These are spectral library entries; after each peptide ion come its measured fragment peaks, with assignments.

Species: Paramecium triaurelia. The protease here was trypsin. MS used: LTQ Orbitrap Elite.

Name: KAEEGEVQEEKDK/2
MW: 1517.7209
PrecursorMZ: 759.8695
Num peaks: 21
110.070 11
129.102 29 y1-18
147.112 7 y1
262.139 22 y2
350.218 17
643.797 7
644.290 11 b6
652.301 34
686.815 51 b12^2+
694.335 12
695.821 40 y12^2+
700.791 36
743.355 15 b7
750.861 100 p-18^2+
1000.460 14 b9
1061.513 24 y9
1129.495 21 b10
1190.554 22 y10
1257.600 14 b11
1319.596 25 y11
1390.632 35 y12
Certainty: almost certain

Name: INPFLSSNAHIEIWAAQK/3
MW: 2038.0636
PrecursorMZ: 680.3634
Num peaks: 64
110.070 4 imm H
120.081 21 imm F
129.101 14 y1-18
136.075 6
147.112 9 y1
159.091 8 imm W
176.106 4
183.122 15
185.164 5
200.138 7 a2
211.117 14
217.127 19
221.127 8
228.133 34 b2
233.163 3
245.139 23
249.123 5
258.144 4 y2-17
275.173 4 y2
283.143 7
311.138 4
342.204 5
346.208 7 y3
358.211 8 internal PFL
417.245 10 y4
422.220 6
427.235 6
427.711 8
445.249 5
465.740 4
491.770 5
498.257 5
500.274 14
548.300 7 y9^2+
556.816 6
557.315 10
566.370 6
604.654 54 y16^3+
613.336 6
617.312 13
635.319 26
661.303 11
669.831 9
684.358 13 y12^2+
716.403 8 y6
727.874 37 y13^2+
775.409 6 y14-18^2+
784.415 55 y14^2+
819.414 7
843.434 39
857.950 46 y15^2+
865.953 9
893.910 23
897.461 10 y16-18^2+
906.475 100 y16^2+
912.984 6
930.466 19
944.454 10
999.545 13
1017.498 17
1027.654 7
1095.590 13 y9
1112.621 24
1144.600 8
Certainty: almost certain

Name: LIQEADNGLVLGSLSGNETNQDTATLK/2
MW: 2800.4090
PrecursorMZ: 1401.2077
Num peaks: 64
147.111 3 y1
199.179 4 a2
227.174 3 b2
258.109 7 internal QE
260.197 5 y2
329.145 6 internal QEA
355.233 13 b3
361.244 13 y3
399.202 3
432.281 8 y4
442.227 4 internal IQEA
444.172 8 internal QEAD
484.277 12 b4
533.328 12 y5
555.311 9 b5
559.198 4
601.252 3
648.356 12 y6
670.341 12 b6
700.325 4
711.288 6
767.360 5 b7-17
776.416 8 y7
785.369 7
810.364 6
824.376 12 b8-17
842.390 21
890.459 12 y8
909.471 7
923.446 6
926.485 11
937.464 14 b9-17
941.464 11
955.477 29
991.505 16 y9
1008.551 3
1026.568 4
1036.533 15 b10-17
1054.544 35
1120.552 10 y10
1149.614 6 b11-17
1167.627 15
1216.576 4 y11-18
1224.661 5
1234.590 11 y11
1279.638 7
1288.652 7
1291.613 34 y12
1310.711 4
1360.656 5
1378.644 53 y13
1392.727 7
1406.792 4
1473.733 4 y14-18
1491.729 24 y14
1560.783 4
1578.761 24 y15
1617.764 12 y16-18
1635.782 100 y16
1730.869 11 y17-18
1748.864 74 y17
1830.970 3
1847.931 26 y18
1961.082 4
Certainty: almost certain

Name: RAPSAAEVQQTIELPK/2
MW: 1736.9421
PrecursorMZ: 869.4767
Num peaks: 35
147.115 5 y1
157.108 2
215.139 2 internal TI
226.155 10 y2-18
228.146 4 b2
244.165 100 y2
344.181 4 internal TIE
357.249 19 y3
455.742 2 b9^2+
468.282 1 y4-18
483.267 1 b5
486.292 9 y4
519.769 7 b10^2+
554.303 3 b6
561.288 21 b11-18^2+
570.294 25 b11^2+
612.840 3
617.830 20 b12-18^2+
626.836 7 b12^2+
682.351 7 b13-18^2+
683.348 9 b7
691.357 24 b13^2+
700.428 3 y6
747.899 4 b14^2+
782.416 8 b8
860.967 20 p-17^2+
910.474 9 b9
1038.532 7 b10
1121.571 3 b11-18
1139.579 8 b11
1224.668 2 a12
1252.664 8 b12
1381.706 24 b13
1466.795 6 a14
1494.790 48 b14
Certainty: almost certain

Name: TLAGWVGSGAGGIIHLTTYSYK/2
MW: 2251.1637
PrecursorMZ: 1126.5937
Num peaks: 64
136.076 9 imm Y
147.113 7 y1
159.092 12 imm W
187.140 20
201.117 77
215.139 19 b2
229.118 87
286.157 17 internal WV
300.155 29
310.175 13 y2
316.117 30
343.200 17 b4
356.197 8
397.205 27 y3
401.202 7
414.199 8
419.225 10
427.175 14
429.197 16
445.156 12
486.215 8
497.250 10
501.282 44 a5
511.267 22 b5-18
526.226 8
529.277 32 b5
544.224 21
558.239 8
560.274 12 y4
566.292 9
585.286 10
600.349 14 a6
610.335 19 b6-18
613.330 9
628.345 25 b6
657.303 7
661.319 12 y5
667.346 14
685.359 8
714.331 18
762.366 25 y6
812.922 10 y16^2+
813.407 15
862.456 24 y17^2+
875.451 18 y7
927.457 76
955.495 16 y18^2+
984.005 34 y19^2+
1012.509 33 y8
1019.523 46 y20^2+
1026.528 10
1117.582 24 p-18^2+
1295.705 9 y11
1307.650 8
1352.723 32 y12
1377.733 10 b15
1423.760 12 y13
1435.649 7
1480.780 29 y14
1490.815 8 b16
1516.649 9
1567.813 22 y15
1624.831 100 y16
1723.896 31 y17
Certainty: almost certain

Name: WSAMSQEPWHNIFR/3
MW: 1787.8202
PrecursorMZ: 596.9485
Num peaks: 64
104.053 7 imm M
110.072 3 imm H
127.087 4
130.065 32
132.081 15
156.081 7
159.091 100 imm W
170.060 16
175.109 13
190.069 22
203.085 4 internal AM
216.098 10 internal SQ
229.098 13
239.082 3
246.124 9 a2
257.094 15
274.119 12 b2
277.101 10
284.140 3 internal PW
287.085 4
290.117 4 internal SAM
300.133 5
305.104 9
322.187 7 y2
327.146 11 b3-18
329.125 2
343.690 7 y5^2+
345.140 7 internal SQE
377.149 2 internal SAMS
435.272 5 y3
436.729 2 y6^2+
476.189 3
485.257 24 y7^2+
489.910 2
540.774 9 y8-18^2+
547.219 3
549.316 16 y4
581.940 2
585.268 4
591.273 6 p-17^3+
605.297 8 y9-17^2+
613.808 4 y9^2+
630.800 4
634.251 2
639.807 2
648.319 23 y10-18^2+
657.324 33 y10^2+
686.374 15 y5
698.843 4
722.844 18 y11^2+
734.361 7
749.356 3 y12-18^2+
758.363 23 y12^2+
768.868 3
777.877 9
792.871 5 y13-18^2+
801.879 29 y13^2+
829.383 2
872.454 6 y6
952.480 2 y7-17
969.506 56 y7
1098.548 13 y8
1226.612 5 y9
1313.640 9 y10
Certainty: almost certain